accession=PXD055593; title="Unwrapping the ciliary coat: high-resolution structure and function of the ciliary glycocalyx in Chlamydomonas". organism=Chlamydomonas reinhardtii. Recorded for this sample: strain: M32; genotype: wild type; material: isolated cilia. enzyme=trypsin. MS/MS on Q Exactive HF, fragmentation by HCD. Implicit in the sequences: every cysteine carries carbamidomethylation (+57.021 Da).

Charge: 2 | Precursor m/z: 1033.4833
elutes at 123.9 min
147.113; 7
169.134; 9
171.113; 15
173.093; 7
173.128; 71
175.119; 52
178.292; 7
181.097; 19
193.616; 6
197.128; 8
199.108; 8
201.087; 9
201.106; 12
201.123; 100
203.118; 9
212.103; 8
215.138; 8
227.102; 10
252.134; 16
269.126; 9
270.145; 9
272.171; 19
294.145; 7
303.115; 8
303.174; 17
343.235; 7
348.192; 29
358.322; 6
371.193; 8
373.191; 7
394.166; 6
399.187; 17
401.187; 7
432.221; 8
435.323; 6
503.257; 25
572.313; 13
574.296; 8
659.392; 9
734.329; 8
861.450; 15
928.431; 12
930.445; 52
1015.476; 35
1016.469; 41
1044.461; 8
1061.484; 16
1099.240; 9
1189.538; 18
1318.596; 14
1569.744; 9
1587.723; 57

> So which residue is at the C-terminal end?
Arginine, symbol R.

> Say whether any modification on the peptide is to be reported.
The answer is no.

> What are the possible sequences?
TVFMPTAEQMPVCAAAGER 99%

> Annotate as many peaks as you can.
y1 +R (175.119) | y4 +AGE (432.221) | y5 +A (503.257) | y6 +A (574.296) | y7 +C (734.329) | y9 +PV (930.445) | y10 +M (1061.484) | y11 +Q (1189.538) | y12 +E (1318.596) | y15 +PTA (1587.723) | b2 +TV (201.123) | b3 +F (348.192) | y10-NH3 (1044.461) | a2 (173.128) | int PV-CO (169.134) | int PT-CO (171.113) | int TA (173.093) | int PT-H2O (181.097) | int PV (197.128) | int PT (199.108) | int AE (201.087) | int PTA-H2O (252.134) | int PTA (270.145) | int PTAE (399.187) | int MPTA (401.187)

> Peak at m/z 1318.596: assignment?
At m/z 1318.596 the ion is y12, which denotes the last 12 residues (EQMPVCAAAGER), charge 1+.

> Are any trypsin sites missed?
No.